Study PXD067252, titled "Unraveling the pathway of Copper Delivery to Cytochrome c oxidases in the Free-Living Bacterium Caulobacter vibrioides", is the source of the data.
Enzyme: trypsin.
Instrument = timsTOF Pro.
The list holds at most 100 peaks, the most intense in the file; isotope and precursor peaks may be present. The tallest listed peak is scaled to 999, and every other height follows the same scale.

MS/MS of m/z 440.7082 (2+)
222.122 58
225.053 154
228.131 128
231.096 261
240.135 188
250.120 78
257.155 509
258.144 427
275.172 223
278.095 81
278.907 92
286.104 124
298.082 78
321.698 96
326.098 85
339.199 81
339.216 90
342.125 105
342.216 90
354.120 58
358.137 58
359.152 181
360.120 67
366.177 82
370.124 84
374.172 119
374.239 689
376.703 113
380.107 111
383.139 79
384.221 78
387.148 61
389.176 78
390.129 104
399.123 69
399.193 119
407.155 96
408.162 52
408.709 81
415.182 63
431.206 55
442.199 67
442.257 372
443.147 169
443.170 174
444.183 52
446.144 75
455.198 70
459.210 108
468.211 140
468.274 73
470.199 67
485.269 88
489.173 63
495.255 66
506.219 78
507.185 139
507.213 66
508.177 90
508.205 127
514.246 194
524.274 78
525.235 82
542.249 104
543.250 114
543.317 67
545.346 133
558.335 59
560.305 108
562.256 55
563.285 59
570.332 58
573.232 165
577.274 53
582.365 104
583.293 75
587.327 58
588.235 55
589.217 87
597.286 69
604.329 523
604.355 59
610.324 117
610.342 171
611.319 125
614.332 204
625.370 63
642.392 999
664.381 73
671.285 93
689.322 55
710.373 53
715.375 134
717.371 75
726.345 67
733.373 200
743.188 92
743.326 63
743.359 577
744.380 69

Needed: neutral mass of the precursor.
879.402 Da, which is the difference m/z − 1.00728 multiplied by 2.

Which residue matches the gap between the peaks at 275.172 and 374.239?
The gap is 99.067, which matches valine (V), residue mass 99.068.

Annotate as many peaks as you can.
275.17 y2, 374.24 y3, 604.33 y5, 733.37 y6, 258.14 y2-NH3, 485.27 y4-H2O, 360.12 b3-H2O, 542.25 b5-CH4SO, 588.24 b5-H2O, 408.71 parent-CH4SO^2+, 459.21 ETEV internal

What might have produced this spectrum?
- M(ox)ETEVQK (0.98)

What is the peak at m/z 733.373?
The ion at m/z 733.373 is y6, corresponding to the last 6 residues (ETEVQK), charge 1+.

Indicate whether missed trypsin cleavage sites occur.
None present.

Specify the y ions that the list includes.
y2, y3, y5 and y6.